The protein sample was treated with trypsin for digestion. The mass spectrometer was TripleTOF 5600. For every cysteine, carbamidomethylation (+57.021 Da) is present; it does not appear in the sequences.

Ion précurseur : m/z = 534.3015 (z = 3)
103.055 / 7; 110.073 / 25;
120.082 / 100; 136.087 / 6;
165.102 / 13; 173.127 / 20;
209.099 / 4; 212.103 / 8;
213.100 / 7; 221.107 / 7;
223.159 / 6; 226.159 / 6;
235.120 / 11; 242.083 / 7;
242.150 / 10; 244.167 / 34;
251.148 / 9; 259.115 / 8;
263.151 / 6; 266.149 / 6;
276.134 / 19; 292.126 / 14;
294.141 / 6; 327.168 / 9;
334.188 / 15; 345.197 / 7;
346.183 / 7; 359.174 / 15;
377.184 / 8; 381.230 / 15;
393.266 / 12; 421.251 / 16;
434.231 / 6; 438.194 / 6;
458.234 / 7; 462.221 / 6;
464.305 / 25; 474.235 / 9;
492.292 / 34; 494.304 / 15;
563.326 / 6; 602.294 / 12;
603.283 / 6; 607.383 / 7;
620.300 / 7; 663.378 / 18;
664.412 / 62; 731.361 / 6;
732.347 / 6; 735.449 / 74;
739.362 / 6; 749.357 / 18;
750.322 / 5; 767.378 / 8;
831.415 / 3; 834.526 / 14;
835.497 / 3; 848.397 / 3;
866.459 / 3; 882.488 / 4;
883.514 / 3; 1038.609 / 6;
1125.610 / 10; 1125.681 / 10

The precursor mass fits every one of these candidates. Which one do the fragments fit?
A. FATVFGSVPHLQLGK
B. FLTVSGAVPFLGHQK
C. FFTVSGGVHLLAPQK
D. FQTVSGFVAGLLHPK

Selected: D, FQTVSGFVAGLLHPK. Matched b and y ions per candidate: 0 for A, 0 for B, 0 for C and 14 for D.

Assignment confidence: firm
Interpreted peaks: {"110.073": "H immonium", "120.082": "F immonium", "235.120": "int. HP", "242.150": "int. AGL", "244.167": "y2", "251.148": "int. LH", "276.134": "b2", "359.174": "b3-18", "377.184": "b3", "381.230": "y3", "458.234": "b4-18", "494.304": "y4", "563.326": "y11^2+", "602.294": "b6-18", "603.283": "b6-17", "607.383": "y5", "620.300": "b6", "663.378": "y13^2+", "664.412": "y6", "735.449": "y7", "749.357": "b7-18", "767.378": "b7", "834.526": "y8", "1038.609": "y10"}